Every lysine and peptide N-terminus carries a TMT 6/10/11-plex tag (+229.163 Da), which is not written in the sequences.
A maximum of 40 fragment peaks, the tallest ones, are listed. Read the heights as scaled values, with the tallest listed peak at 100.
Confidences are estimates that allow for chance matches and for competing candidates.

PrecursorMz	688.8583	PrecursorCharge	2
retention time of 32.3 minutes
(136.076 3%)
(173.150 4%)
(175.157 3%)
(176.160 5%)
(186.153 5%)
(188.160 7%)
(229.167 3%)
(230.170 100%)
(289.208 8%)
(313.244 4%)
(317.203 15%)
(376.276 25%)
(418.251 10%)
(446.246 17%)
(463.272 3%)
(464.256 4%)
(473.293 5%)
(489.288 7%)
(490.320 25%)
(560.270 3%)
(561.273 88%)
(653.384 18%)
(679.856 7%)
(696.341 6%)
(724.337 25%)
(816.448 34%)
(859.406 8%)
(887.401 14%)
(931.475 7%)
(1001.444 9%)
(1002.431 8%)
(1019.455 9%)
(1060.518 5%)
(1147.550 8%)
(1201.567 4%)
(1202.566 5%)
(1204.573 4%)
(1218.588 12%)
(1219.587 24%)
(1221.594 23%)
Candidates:
- SEDYYNK	99%
Calculated monoisotopic mass: 1375.7025 Da | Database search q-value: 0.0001 | Stretches of unproven order: none
Ion assignments:
Y immonium	136.076
intact tag	230.170
a(1)	289.208
b(1)	317.203
y(1)	376.276
a(2)	418.251
b(2)	446.246
y(2)-NH3	473.293
y(2)	490.320
b(3)	561.273
y(3)	653.384
prec-H2O++	679.856
a(4)	696.341
b(4)	724.337
y(4)	816.448
a(5)	859.406
b(5)	887.401
y(5)	931.475
b(6)	1001.444
y(6)	1060.518

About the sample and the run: Species: Drosophila melanogaster. Conditions of this sample: run type: fraction series; strain: w1118; material: thorax (skeletal muscle), male; mixed conditions: age 1 week and 8 weeks; fraction: 6. Proteins were digested with trypsin. Peptides were fragmented with HCD and the spectra were recorded on Orbitrap Fusion.